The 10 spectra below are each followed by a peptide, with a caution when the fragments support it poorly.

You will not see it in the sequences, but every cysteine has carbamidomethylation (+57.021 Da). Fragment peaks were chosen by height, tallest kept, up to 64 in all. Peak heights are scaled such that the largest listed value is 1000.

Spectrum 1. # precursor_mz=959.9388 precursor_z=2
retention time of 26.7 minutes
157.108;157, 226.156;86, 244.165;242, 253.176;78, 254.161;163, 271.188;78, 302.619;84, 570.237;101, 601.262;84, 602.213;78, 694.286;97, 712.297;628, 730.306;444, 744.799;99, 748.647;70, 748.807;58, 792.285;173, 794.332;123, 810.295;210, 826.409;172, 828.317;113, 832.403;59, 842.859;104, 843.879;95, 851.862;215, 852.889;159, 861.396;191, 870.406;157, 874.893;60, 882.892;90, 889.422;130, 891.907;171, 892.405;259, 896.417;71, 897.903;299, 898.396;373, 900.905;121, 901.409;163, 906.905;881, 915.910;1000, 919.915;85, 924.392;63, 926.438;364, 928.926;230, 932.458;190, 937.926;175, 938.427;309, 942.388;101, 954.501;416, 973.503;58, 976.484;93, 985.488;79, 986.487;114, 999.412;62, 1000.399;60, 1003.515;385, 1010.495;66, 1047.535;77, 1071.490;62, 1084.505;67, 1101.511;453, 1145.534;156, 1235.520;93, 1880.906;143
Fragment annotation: none made
Proposed peptide: not identified
Neutral mass: 1917.863 Da

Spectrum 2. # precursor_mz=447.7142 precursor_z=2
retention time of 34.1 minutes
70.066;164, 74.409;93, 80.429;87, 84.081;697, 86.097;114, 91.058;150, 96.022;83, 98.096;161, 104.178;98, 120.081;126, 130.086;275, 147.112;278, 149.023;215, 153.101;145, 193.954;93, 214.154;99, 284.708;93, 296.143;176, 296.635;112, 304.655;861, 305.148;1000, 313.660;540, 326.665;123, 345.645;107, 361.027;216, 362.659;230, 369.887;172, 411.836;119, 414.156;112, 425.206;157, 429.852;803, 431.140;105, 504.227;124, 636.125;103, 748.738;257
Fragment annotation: none made
Proposed peptide: no peptide assigned
Neutral mass: 893.414 Da

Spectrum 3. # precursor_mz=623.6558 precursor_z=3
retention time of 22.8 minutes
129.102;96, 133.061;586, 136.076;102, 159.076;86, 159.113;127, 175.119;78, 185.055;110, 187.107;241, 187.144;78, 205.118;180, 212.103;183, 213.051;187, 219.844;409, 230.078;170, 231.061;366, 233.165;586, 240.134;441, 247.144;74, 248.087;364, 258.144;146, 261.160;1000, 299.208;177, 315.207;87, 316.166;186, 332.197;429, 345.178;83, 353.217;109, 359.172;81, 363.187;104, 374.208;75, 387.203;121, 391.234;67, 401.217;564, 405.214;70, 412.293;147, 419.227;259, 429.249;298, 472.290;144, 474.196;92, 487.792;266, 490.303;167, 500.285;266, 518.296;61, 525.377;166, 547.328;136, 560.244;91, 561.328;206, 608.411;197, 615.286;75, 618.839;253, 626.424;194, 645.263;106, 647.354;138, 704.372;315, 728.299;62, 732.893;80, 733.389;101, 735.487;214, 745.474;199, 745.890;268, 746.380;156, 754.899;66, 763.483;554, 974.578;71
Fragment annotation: none made
Proposed peptide: unknown
Neutral mass: 1867.946 Da

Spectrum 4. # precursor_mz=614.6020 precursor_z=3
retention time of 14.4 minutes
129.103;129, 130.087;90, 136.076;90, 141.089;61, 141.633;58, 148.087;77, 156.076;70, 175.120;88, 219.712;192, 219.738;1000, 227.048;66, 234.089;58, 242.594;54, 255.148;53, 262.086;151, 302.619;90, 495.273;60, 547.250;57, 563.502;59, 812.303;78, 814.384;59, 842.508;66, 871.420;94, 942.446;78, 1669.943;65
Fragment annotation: none made
Proposed peptide: no reliable match
Neutral mass: 1840.784 Da

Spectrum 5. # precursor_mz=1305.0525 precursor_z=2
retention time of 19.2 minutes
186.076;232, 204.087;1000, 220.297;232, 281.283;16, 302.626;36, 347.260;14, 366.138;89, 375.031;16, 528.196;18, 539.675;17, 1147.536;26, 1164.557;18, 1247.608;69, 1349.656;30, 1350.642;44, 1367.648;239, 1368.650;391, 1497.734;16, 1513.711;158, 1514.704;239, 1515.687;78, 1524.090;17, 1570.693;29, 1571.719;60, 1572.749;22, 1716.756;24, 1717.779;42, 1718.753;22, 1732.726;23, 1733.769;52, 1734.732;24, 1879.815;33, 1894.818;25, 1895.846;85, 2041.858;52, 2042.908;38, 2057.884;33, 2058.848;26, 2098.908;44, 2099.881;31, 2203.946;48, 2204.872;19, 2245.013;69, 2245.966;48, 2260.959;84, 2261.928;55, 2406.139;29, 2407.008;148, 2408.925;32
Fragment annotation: none made
Proposed peptide: unassigned
Neutral mass: 2608.090 Da

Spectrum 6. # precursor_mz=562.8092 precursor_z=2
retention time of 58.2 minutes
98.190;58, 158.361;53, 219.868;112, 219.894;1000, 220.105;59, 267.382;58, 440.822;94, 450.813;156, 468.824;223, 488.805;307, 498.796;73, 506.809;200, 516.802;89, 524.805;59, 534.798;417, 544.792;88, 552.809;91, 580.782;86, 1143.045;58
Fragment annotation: none made
Proposed peptide: unknown
Neutral mass: 1123.604 Da

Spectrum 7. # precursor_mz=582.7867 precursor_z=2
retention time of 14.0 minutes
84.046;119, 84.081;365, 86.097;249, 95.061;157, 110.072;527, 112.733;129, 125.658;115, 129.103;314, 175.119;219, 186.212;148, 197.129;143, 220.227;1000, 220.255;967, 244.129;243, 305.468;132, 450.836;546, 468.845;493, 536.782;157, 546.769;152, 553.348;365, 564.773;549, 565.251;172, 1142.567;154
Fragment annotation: none made
Proposed peptide: no confident match
Neutral mass: 1163.559 Da

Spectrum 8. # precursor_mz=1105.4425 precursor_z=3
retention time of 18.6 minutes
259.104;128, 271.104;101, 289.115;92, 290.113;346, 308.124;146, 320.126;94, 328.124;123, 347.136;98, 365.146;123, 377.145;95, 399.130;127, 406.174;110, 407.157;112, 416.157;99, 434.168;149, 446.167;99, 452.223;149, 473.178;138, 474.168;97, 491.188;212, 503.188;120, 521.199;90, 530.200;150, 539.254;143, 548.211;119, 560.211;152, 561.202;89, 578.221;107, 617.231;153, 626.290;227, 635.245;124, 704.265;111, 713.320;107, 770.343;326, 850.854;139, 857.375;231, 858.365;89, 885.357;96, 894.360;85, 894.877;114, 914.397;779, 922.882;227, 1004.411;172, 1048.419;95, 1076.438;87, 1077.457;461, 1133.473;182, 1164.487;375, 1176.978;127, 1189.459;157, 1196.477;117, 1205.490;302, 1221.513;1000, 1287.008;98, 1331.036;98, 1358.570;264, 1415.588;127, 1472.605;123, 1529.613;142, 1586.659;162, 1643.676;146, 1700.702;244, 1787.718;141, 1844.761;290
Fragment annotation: none made
Proposed peptide: unassigned
Neutral mass: 3313.306 Da

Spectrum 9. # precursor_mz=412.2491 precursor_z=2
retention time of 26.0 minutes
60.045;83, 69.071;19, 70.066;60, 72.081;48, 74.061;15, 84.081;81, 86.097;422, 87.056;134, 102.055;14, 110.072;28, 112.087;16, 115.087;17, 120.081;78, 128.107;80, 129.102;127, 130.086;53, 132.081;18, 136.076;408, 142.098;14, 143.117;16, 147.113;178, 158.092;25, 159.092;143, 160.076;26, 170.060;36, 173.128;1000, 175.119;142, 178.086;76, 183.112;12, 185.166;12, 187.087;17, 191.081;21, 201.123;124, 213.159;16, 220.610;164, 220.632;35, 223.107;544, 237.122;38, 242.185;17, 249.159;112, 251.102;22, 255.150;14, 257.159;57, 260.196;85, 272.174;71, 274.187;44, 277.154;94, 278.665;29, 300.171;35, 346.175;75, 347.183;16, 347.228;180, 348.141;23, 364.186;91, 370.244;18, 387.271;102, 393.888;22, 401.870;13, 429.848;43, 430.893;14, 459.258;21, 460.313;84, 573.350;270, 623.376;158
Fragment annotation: 60.045 is a1 | 84.081 is imm K-NH3 | 86.097 is imm L/I | 129.102 is y1-H2O | 130.086 is y1-NH3 | 136.076 is imm Y | 147.113 is y1 | 173.128 is a2 | 183.112 is b2-H2O | 201.123 is b2 | 242.185 is y2-H2O | 249.159 is internal LY-CO | 260.196 is y2 | 277.154 is internal LY | 346.175 is b3-H2O | 347.228 is y3 | 364.186 is b3 | 459.258 is b4-H2O | 460.313 is y4 | 623.376 is y5
Proposed peptide: SLYLSLK (prob. 85%) / anything else (prob. 15%)
Neutral mass: 822.484 Da

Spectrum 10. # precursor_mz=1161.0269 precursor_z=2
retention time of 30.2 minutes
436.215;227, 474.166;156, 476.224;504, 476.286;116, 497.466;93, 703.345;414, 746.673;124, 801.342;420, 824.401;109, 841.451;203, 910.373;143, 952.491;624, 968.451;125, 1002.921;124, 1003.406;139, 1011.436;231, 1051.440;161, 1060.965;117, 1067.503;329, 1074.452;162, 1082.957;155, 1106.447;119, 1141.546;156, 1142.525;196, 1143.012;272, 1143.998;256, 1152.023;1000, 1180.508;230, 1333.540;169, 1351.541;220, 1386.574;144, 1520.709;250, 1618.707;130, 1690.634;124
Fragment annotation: none made
Proposed peptide: none found
Neutral mass: 2320.039 Da

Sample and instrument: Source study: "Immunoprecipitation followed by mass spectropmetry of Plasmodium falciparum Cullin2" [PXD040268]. Biological source: Plasmodium falciparum 3D7. Conditions of this sample: material: asexual blood-stage parasites (saponin-isolated); genotype: PfCullin-2-cDDHA knock-in (HA-tagged); treatment: bait PfCullin-2-HA; extract: anti-HA immunoprecipitate. Protease used: trypsin. Which instrument and fragmentation? Q Exactive HF and HCD.